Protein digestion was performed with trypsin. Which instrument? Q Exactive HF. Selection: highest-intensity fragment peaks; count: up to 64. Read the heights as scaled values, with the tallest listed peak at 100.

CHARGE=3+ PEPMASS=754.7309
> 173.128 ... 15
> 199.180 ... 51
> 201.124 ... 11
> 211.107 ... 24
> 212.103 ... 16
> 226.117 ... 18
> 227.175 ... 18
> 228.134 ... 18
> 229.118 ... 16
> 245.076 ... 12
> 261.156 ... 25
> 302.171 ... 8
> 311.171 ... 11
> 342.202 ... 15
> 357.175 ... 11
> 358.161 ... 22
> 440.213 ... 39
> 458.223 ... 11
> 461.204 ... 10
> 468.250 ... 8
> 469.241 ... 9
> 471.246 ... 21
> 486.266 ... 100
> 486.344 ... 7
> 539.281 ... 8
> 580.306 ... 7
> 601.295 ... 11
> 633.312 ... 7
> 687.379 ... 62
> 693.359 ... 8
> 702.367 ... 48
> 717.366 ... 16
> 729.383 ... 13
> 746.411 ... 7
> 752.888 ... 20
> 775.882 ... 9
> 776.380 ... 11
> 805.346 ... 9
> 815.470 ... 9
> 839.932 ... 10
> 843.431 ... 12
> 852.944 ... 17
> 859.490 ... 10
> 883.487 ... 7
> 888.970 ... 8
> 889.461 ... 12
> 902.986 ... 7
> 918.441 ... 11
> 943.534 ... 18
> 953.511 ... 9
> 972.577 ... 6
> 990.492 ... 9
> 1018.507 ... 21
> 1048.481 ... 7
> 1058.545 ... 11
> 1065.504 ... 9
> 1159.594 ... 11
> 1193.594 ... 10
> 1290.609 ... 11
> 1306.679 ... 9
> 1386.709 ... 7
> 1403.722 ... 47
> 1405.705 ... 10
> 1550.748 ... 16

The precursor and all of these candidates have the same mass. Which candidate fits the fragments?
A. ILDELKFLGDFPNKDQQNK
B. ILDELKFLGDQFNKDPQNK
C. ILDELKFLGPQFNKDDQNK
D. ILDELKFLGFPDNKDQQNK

B fits best.

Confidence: 99%
Matched peaks: 486.266 is y4 | 199.180 is a2 | 261.156 is y2 | 358.161 is int. LDE | 471.246 is b4 | 1018.507 is y17²⁺ | 227.175 is b2 | 1550.748 is y13 | 342.202 is b3 | 729.383 is y6 | 843.431 is y7 | 1058.545 is b18²⁺ | 776.380 is y13²⁺ iso1 | 1290.609 is y11 | 601.295 is y5 | 859.490 is b7 | 839.932 is y14²⁺ | 469.241 is y4-NH3 | 990.492 is y8 | 775.882 is y13²⁺ | 888.970 is b15²⁺ | 972.577 is b8